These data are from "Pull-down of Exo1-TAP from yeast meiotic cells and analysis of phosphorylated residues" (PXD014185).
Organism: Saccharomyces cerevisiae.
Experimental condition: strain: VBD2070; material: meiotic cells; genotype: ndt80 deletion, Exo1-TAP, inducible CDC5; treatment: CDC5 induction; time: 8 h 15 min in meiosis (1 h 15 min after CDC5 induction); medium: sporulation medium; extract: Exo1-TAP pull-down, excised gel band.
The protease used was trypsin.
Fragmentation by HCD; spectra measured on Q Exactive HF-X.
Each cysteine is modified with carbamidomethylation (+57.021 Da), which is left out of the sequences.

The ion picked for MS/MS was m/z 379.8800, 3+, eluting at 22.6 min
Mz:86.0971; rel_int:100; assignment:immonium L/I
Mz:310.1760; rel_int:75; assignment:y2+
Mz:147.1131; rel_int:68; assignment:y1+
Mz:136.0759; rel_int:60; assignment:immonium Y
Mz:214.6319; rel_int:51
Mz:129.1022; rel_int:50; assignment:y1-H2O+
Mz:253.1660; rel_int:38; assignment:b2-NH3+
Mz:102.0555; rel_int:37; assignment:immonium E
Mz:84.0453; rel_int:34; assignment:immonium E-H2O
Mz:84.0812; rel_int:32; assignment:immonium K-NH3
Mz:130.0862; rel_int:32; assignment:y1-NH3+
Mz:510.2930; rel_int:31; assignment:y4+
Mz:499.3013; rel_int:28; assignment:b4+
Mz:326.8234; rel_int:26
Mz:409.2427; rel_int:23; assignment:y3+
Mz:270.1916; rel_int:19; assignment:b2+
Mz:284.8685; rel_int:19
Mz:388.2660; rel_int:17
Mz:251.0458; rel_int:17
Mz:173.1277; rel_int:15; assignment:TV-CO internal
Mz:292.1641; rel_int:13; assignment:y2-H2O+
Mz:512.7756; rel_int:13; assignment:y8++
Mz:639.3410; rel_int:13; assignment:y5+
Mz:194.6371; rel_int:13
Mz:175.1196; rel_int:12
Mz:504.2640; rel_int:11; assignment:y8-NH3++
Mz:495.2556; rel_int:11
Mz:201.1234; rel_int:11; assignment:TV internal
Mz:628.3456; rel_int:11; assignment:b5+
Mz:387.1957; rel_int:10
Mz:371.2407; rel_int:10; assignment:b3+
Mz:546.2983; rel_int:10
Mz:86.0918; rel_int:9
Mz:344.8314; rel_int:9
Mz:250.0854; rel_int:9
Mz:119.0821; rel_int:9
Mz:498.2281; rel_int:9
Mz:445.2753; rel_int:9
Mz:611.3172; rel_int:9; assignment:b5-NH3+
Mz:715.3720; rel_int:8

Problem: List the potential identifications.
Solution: IRTQETVYK [very high, 99%]

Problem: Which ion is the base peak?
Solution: The ion immonium L/I gives the peak at m/z 86.0971; it corresponds to the immonium ion of leucine or isoleucine.

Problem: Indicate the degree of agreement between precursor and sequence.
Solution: The calculated m/z comes out at 379.8803, for an error of -0.7 ppm.